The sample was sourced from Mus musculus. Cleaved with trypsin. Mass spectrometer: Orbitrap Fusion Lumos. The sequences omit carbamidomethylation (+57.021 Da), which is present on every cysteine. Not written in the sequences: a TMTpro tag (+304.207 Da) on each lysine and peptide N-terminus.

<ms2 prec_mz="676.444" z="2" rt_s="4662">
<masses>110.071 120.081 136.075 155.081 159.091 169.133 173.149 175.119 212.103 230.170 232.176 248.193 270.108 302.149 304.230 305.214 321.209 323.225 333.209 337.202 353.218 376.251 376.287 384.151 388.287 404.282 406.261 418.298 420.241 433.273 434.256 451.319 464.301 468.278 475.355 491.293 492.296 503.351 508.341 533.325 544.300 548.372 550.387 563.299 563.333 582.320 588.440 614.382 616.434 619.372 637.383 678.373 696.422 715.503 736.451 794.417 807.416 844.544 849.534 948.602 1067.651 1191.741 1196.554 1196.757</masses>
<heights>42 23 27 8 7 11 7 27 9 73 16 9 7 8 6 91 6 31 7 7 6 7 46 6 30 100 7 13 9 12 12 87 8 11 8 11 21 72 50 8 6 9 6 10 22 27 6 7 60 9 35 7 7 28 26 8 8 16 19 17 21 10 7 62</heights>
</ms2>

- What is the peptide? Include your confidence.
  VVLVEGK (confidence 99%)

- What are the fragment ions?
  y1	451.319
y2	508.341
y3	637.383
y4	736.451
y5	849.534
y6	948.602
b1	404.282
b2	503.351
b3	616.434
b4	715.503
b5	844.544
y3-H2O	619.372
a1	376.287
a2	475.355
a3	588.440
tag ion	305.214